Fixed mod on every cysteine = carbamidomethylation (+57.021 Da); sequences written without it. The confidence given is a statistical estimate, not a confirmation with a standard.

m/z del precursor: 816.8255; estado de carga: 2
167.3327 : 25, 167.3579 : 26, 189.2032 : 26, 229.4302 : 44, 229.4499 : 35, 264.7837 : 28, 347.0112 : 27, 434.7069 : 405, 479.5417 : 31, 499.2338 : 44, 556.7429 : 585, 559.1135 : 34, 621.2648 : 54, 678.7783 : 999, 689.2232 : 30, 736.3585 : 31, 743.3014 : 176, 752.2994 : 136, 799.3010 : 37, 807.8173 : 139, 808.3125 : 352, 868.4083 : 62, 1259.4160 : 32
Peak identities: b10(2+) (678.78), b8(2+) (556.74), b6(2+) (434.71), precursor-NH3(2+) (808.31), b11(2+) (743.30), precursor-H2O(2+) (807.82), b6 (868.41), b9(2+) (621.26), b7(2+) (499.23), b5-NH3 (736.36)
Call: RNRYYDEDEDEE
Confidence in the match: 0.98
Monoisotopic mass: 1631.6336 Da | Intensity explained: 85% | Cleavages seen: 6 of 11 | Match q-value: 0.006 | Protein match: LIM domain and actin-binding protein 1 (Lima1, Q9ERG0) | Residues: 742-753 | Taxon: Mus musculus | Residues the ladder does not order: R1-D6

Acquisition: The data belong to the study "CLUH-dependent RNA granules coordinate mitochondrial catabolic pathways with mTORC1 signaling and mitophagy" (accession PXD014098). The biological source of the sample is Mus musculus. Sample details: material: primary hepatocytes; genotype: liver-specific Cluh knockout. The proteins underwent trypsin digestion. Tandem mass spectra were obtained on Q Exactive by means of HCD fragmentation.